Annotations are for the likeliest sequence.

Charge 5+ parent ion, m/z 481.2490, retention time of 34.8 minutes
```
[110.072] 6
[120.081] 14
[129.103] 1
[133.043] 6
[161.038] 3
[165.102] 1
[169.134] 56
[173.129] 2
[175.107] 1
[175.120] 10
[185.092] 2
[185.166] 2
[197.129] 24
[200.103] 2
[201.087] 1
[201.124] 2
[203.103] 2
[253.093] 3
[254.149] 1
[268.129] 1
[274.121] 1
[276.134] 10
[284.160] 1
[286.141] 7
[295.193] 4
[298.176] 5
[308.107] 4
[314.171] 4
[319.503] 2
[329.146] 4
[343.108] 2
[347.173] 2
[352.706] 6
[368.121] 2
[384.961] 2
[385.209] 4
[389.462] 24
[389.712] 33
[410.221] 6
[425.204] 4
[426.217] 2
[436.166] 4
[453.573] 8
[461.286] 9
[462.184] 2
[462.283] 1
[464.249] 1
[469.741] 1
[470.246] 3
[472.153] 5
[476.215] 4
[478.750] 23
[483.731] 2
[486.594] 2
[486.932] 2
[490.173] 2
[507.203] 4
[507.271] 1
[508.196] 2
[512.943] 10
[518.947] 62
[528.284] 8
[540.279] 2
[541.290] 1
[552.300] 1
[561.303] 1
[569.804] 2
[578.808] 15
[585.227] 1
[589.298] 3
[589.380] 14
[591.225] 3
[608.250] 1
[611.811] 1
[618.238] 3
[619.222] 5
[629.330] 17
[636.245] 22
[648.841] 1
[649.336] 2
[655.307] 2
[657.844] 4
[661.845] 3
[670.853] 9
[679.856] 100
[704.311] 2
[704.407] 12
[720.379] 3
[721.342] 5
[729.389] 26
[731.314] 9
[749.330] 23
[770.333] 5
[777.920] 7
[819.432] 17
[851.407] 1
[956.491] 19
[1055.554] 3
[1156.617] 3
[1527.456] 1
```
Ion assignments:
| m/z | ion |
|---|---|
| 175.120 | y1 |
| 461.286 | y4 |
| 589.380 | y5 |
| 295.193 | y5^2 |
| 197.129 | y5^3 |
| 704.407 | y6 |
| 352.706 | y6^2 |
| 819.432 | y7 |
| 410.221 | y7^2 |
| 956.491 | y8 |
| 478.750 | y8^2 |
| 319.503 | y8^3 |
| 1055.554 | y9 |
| 528.284 | y9^2 |
| 1156.617 | y10 |
| 578.808 | y10^2 |
| 629.330 | y11^2 |
| 679.856 | y12^2 |
| 453.573 | y12^3 |
| 729.389 | y13^2 |
| 486.594 | y13^3 |
| 777.920 | y14^2 |
| 518.947 | y14^3 |
| 308.107 | b2 |
| 436.166 | b3 |
| 507.203 | b4 |
| 636.245 | b5 |
| 749.330 | b6 |
| 469.741 | y8-H2O^2 |
| 569.804 | y10-H2O^2 |
| 670.853 | y12-H2O^2 |
| 720.379 | y13-H2O^2 |
| 490.173 | b4-NH3 |
| 618.238 | b5-H2O |
| 619.222 | b5-NH3 |
| 731.314 | b6-H2O |
| 133.043 | a1 |
| 608.250 | a5 |
| 173.129 | VT-CO internal |
| 175.107 | TT-CO internal |
| 185.092 | TT-H2O internal |
| 200.103 | QA internal |
| 201.087 | AE internal |
| 201.124 | VT internal |
| 203.103 | TT internal |
| 253.093 | HD internal |
| 276.134 | FQ internal |
| 298.176 | PVT internal |
| 314.171 | AEI internal |
| 329.146 | QAE internal |
| 347.173 | FQA internal |
| 368.121 | HDD internal |
| 476.215 | FQAE internal |
| 110.072 | H immonium |
| 120.081 | F immonium |
| 486.932 | y13^3 M+1 |
Top candidate: C[+57.0215]FQAEIVPVTTTVHDDKGTKR (0.99)
Calculated mass: 2401.2060 Da; Explained intensity: 72%; Bonds covered: 17 of 20; Source protein: 3-ketoacyl-CoA thiolase, peroxisomal (ACAA1, P09110); Location: 218-238; Taxon: Homo sapiens; Measured neutral mass: 2401.209 Da

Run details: Sample: Homo sapiens. MS/MS fragmentation: HCD.